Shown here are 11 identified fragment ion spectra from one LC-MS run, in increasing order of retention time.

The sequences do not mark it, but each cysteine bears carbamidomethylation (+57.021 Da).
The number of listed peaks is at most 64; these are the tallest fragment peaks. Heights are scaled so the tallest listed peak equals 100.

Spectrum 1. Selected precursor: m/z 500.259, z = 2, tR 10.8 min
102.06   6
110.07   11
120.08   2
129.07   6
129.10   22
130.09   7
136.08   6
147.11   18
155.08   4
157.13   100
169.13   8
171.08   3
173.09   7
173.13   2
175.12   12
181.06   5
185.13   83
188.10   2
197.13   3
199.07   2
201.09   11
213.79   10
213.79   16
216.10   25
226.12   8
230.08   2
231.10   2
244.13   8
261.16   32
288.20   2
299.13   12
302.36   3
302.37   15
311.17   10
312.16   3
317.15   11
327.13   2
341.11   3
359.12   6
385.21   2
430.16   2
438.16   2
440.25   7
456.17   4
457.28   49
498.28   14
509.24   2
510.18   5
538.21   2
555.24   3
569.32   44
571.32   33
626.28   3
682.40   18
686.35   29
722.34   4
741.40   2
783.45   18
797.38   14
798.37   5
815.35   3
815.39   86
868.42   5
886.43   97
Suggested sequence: IAEDNPVNK
ID confidence: 99%
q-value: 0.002 | Precursor neutral mass: 998.503 Da | Peptide ends: one end was not made by the enzyme
Peaks accounted for: 147.11 y1, 261.16 y2, 457.28 y4, 571.32 y5, 686.35 y6, 815.39 y7, 886.43 y8, 185.13 b2, 129.10 y1-H2O, 130.09 y1-NH3, 244.13 y2-NH3, 440.25 y4-NH3, 797.38 y7-H2O, 798.37 y7-NH3, 868.42 y8-H2O, 722.34 b7-NH3, 157.13 a2, 169.13 PV-CO internal, 173.09 AE-CO internal, 197.13 PV internal, 201.09 AE internal, 230.08 DN internal, 311.17 NPV internal, 327.13 DNP internal, 341.11 EDN-H2O internal, 359.12 EDN internal, 430.16 AEDN internal, 456.17 EDNP internal, 102.06 imm. E

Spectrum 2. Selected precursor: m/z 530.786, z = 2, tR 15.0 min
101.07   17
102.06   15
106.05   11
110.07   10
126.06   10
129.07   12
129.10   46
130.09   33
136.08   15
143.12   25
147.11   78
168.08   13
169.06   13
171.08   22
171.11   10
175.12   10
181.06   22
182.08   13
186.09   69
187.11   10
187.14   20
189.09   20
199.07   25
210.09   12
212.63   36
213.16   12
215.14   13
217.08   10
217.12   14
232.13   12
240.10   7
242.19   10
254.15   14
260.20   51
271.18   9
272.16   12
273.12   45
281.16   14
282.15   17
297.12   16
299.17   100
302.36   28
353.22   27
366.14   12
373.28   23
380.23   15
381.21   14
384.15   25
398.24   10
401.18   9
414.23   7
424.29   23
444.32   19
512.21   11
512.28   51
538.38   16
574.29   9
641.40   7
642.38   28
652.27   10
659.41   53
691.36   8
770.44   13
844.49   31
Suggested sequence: ESGQQSALLK
ID confidence: 99%
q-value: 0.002 | Precursor neutral mass: 1059.557 Da | Peptide ends: one end was not made by the enzyme
Peaks accounted for: 147.11 y1, 260.20 y2, 373.28 y3, 444.32 y4, 659.41 y6, 844.49 y8, 217.08 b2, 129.10 y1-H2O, 130.09 y1-NH3, 242.19 y2-H2O, 641.40 y6-H2O, 642.38 y6-NH3, 770.44 y7-NH3, 414.23 y8-NH3^2, 199.07 b2-H2O, 384.15 b4-H2O, 512.21 b5-H2O, 102.06 a1, 189.09 a2, 254.15 SAL-H2O internal, 272.16 SAL internal, 273.12 SGQ internal, 401.18 SGQQ internal, 101.07 imm. Q

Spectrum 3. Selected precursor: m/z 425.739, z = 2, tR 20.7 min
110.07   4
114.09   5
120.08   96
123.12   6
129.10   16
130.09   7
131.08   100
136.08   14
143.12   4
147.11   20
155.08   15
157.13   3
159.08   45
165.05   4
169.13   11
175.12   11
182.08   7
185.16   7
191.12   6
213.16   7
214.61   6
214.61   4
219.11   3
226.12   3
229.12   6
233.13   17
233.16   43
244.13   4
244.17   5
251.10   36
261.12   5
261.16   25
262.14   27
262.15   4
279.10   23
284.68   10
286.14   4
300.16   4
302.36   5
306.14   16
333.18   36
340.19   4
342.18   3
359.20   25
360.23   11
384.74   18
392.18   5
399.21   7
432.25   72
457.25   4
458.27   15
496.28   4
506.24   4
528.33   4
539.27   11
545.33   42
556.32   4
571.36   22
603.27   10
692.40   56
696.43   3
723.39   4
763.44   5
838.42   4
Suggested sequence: SAFIVADK
ID confidence: 99%
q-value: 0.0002 | Precursor neutral mass: 849.463 Da | Peptide ends: one end was not made by the enzyme
Peaks accounted for: 147.11 y1, 262.14 y2, 333.18 y3, 432.25 y4, 545.33 y5, 692.40 y6, 763.44 y7, 159.08 b2, 306.14 b3, 129.10 y1-H2O, 130.09 y1-NH3, 244.13 y2-H2O, 131.08 a2, 185.16 IV-CO internal, 191.12 AF-CO internal, 213.16 IV internal, 219.11 AF internal, 233.16 FI-CO internal, 261.16 FI internal, 286.14 VAD internal, 360.23 FIV internal, 120.08 imm. F

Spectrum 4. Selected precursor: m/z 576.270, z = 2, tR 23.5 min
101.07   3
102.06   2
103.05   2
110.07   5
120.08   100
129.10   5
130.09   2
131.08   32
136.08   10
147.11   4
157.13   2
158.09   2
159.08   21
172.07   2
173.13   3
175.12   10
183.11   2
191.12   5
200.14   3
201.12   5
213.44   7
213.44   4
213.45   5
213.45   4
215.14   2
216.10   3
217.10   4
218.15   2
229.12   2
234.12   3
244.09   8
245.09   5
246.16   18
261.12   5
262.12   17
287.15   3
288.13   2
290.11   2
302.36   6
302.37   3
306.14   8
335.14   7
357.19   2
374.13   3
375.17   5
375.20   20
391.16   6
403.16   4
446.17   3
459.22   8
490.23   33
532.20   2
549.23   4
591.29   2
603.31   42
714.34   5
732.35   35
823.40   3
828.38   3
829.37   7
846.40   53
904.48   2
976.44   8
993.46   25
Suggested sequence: SAFNELDEAR
ID confidence: 99%
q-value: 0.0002 | Precursor neutral mass: 1150.525 Da | Peptide ends: one end was not made by the enzyme
Peaks accounted for: 175.12 y1, 246.16 y2, 375.20 y3, 490.23 y4, 603.31 y5, 732.35 y6, 846.40 y7, 993.46 y8, 159.08 b2, 306.14 b3, 549.23 b5, 158.09 y1-NH3, 357.19 y3-H2O, 714.34 y6-H2O, 828.38 y7-H2O, 829.37 y7-NH3, 976.44 y8-NH3, 288.13 b3-H2O, 403.16 b4-NH3, 532.20 b5-NH3, 131.08 a2, 201.12 LD-CO internal, 216.10 NE-CO internal, 229.12 LD internal, 234.12 FN-CO internal, 244.09 NE internal, 262.12 FN internal, 391.16 FNE internal, 102.06 imm. E, 120.08 imm. F

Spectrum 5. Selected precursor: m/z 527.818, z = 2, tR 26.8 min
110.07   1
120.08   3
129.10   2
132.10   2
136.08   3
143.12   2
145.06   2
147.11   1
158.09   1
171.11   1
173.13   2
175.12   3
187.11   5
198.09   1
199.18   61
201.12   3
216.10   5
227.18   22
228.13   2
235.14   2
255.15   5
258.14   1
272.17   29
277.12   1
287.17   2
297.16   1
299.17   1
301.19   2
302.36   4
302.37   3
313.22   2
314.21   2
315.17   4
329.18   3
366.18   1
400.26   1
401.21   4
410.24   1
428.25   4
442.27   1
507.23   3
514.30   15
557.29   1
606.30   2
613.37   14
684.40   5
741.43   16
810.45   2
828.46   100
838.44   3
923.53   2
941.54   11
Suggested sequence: ILSGAVLEPR
ID confidence: 99%
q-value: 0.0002 | Precursor neutral mass: 1053.621 Da | Peptide ends: one end was not made by the enzyme
Peaks accounted for: 175.12 y1, 272.17 y2, 401.21 y3, 514.30 y4, 613.37 y5, 684.40 y6, 741.43 y7, 828.46 y8, 941.54 y9, 227.18 b2, 314.21 b3, 442.27 b5, 158.09 y1-NH3, 255.15 y2-NH3, 810.45 y8-H2O, 923.53 y9-H2O, 199.18 a2, 143.12 AV-CO internal, 145.06 SG internal, 171.11 AV internal, 173.13 LS-CO internal, 198.09 SGA-H2O internal, 201.12 LS internal, 216.10 SGA internal, 228.13 GAV internal, 258.14 LSG internal, 315.17 SGAV internal, 329.18 LSGA internal

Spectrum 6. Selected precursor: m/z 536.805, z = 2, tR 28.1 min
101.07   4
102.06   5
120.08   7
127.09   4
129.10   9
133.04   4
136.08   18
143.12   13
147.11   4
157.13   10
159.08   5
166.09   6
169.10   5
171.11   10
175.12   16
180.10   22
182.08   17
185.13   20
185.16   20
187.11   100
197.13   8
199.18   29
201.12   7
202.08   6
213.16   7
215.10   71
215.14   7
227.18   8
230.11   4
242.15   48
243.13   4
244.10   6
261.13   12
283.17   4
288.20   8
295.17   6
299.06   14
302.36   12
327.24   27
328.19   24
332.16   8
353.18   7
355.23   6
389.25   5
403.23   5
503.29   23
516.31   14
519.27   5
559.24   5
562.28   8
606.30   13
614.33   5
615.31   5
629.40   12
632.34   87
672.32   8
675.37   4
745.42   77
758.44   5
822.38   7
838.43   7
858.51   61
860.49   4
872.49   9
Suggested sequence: DVLIENTIR
ID confidence: 99%
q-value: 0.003 | Precursor neutral mass: 1071.595 Da | Peptide ends: one end was not made by the enzyme
Peaks accounted for: 175.12 y1, 288.20 y2, 389.25 y3, 503.29 y4, 632.34 y5, 745.42 y6, 858.51 y7, 215.10 b2, 328.19 b3, 614.33 y5-H2O, 615.31 y5-NH3, 187.11 a2, 185.16 VL-CO internal, 197.13 TI-H2O internal, 199.18 LI-CO internal, 213.16 VL internal, 215.14 TI internal, 227.18 LI internal, 243.13 IE internal, 102.06 imm. E

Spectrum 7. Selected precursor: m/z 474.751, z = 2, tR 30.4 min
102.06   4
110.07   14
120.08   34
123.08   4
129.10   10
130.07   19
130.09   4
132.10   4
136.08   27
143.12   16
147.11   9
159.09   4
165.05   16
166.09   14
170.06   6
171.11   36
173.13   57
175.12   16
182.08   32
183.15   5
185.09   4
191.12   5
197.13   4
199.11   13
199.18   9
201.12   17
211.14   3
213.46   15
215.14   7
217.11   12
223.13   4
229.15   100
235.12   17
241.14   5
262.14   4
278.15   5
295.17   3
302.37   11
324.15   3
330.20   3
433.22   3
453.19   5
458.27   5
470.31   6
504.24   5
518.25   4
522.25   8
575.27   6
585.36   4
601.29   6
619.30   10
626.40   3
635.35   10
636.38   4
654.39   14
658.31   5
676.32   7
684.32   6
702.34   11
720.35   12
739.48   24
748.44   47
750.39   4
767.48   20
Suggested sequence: TPPHWTPL
ID confidence: 98%
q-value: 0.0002 | Precursor neutral mass: 947.487 Da | Peptide ends: one end was not made by the enzyme
Peaks accounted for: 132.10 y1, 229.15 y2, 330.20 y3, 750.39 y6, 199.11 b2, 433.22 b4, 619.30 b5, 720.35 b6, 211.14 y2-H2O, 278.15 b3-H2O, 601.29 b5-H2O, 702.34 b6-H2O, 171.11 a2, 518.25 PPHW internal, 522.25 PHWT internal, 110.07 imm. H, 159.09 imm. W

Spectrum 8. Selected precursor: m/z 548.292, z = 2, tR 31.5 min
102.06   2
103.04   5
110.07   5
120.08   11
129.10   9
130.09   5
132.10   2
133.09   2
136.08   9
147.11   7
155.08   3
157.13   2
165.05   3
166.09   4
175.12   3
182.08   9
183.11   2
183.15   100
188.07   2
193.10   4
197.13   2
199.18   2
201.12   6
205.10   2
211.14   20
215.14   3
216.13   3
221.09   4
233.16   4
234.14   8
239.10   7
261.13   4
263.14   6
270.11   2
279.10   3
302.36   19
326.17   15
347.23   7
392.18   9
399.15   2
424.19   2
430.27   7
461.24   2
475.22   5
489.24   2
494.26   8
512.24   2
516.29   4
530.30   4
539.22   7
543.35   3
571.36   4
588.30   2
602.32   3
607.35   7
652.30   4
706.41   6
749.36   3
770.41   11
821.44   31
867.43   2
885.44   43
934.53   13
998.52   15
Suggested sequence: PIDYLM[Oxidation]LSK
ID confidence: 99%
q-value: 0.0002 | Precursor neutral mass: 1094.569 Da
Peaks accounted for: 147.11 y1, 234.14 y2, 347.23 y3, 494.26 y4, 607.35 y5, 770.41 y6, 885.44 y7, 998.52 y8, 211.14 b2, 326.17 b3, 489.24 b4, 602.32 b5, 749.36 b6, 129.10 y1-H2O, 130.09 y1-NH3, 216.13 y2-H2O, 430.27 y4-CH4SO, 543.35 y5-CH4SO, 706.41 y6-CH4SO, 821.44 y7-CH4SO, 867.43 y7-H2O, 934.53 y8-CH4SO, 183.15 a2, 461.24 a4, 516.29 precursor-CH4SO^2, 183.11 LS-H2O internal, 201.12 LS internal, 261.13 LM[Oxidation] internal, 279.10 DY internal, 392.18 IDY internal, 424.19 YLM[Oxidation] internal, 539.22 DYLM[Oxidation] internal, 136.08 imm. Y

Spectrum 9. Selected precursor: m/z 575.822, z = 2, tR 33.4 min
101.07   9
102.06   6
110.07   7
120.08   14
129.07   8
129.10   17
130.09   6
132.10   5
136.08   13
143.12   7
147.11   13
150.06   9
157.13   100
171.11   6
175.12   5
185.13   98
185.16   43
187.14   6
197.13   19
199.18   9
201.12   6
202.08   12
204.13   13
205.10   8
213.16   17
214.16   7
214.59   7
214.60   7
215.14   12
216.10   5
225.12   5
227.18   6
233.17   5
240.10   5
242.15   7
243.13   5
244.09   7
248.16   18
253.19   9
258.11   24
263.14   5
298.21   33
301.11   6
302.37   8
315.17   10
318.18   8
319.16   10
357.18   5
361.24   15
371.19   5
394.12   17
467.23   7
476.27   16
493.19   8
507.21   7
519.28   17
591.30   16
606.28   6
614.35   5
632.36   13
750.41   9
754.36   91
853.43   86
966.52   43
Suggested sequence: ALIVYDDLTK
ID confidence: 99%
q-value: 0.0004 | Precursor neutral mass: 1149.629 Da | Peptide ends: one end was not made by the enzyme
Peaks accounted for: 147.11 y1, 248.16 y2, 361.24 y3, 476.27 y4, 591.30 y5, 754.36 y6, 853.43 y7, 966.52 y8, 185.13 b2, 298.21 b3, 129.10 y1-H2O, 130.09 y1-NH3, 157.13 a2, 185.16 IV-CO internal, 187.14 LT-CO internal, 197.13 LT-H2O internal, 199.18 LI-CO internal, 213.16 IV internal, 215.14 LT internal, 227.18 LI internal, 263.14 VY internal, 394.12 YDD internal, 493.19 VYDD internal, 507.21 YDDL internal, 136.08 imm. Y

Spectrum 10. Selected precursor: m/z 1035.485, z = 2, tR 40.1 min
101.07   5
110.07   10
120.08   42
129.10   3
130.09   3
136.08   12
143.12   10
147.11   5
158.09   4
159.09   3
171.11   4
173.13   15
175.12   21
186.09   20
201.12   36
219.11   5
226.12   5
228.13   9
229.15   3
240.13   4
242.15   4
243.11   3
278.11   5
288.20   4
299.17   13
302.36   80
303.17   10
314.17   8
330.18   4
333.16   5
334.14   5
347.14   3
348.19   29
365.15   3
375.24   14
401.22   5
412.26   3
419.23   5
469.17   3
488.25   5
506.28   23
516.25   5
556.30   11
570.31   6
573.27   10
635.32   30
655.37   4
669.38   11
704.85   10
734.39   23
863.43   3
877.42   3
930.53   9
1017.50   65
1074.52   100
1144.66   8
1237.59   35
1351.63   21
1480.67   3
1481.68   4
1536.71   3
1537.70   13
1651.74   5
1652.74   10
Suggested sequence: SLFANGQ[Deamidated]NYGPGEVEMSLR
ID confidence: 90%
Close rivals: SLFAN[Deamidated]GQNYGPGEVEMSLR - 10%
These differ only in where the modification sits.
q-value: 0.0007 | Precursor neutral mass: 2068.955 Da
Peaks accounted for, assuming the first: 175.12 y1, 288.20 y2, 375.24 y3, 506.28 y4, 635.32 y5, 734.39 y6, 863.43 y7, 1017.50 y9, 1074.52 y10, 1237.59 y11, 1351.63 y12, 1480.67 y13, 1537.70 y14, 1651.74 y15, 201.12 b2, 348.19 b3, 419.23 b4, 158.09 y1-NH3, 330.18 b3-H2O, 401.22 b4-H2O, 516.25 b5-NH3, 573.27 b6-NH3, 173.13 a2, 186.09 AN internal, 219.11 FA internal, 243.11 ANG internal, 278.11 NY internal, 333.16 FAN internal, 120.08 imm. F, 136.08 imm. Y, 1481.68 y13 iso1

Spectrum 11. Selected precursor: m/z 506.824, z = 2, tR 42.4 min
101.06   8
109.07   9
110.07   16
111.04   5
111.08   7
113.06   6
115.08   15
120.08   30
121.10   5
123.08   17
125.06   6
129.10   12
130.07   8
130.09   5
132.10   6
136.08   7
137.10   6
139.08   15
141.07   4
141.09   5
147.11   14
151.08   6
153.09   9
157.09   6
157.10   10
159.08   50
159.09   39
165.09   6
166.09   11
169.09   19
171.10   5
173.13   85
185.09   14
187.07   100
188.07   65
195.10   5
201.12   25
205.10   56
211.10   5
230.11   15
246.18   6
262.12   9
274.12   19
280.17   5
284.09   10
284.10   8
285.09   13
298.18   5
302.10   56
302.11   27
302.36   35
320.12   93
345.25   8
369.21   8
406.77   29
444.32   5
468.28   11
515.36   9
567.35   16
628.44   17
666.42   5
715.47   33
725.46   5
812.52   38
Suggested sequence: SLPSLAVVVK
ID confidence: 99%
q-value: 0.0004 | Precursor neutral mass: 1011.633 Da | Peptide ends: one end was not made by the enzyme
Peaks accounted for: 147.11 y1, 246.18 y2, 345.25 y3, 444.32 y4, 515.36 y5, 628.44 y6, 715.47 y7, 812.52 y8, 406.77 y8^2, 201.12 b2, 298.18 b3, 129.10 y1-H2O, 130.09 y1-NH3, 280.17 b3-H2O, 173.13 a2, 369.21 PSLA internal, 468.28 PSLAV internal, 567.35 PSLAVV internal

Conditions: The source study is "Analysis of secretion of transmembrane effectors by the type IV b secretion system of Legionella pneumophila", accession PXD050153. Sample origin: Legionella pneumophila. Digestion protease: trypsin. Instrument and fragmentation method: Q Exactive, HCD.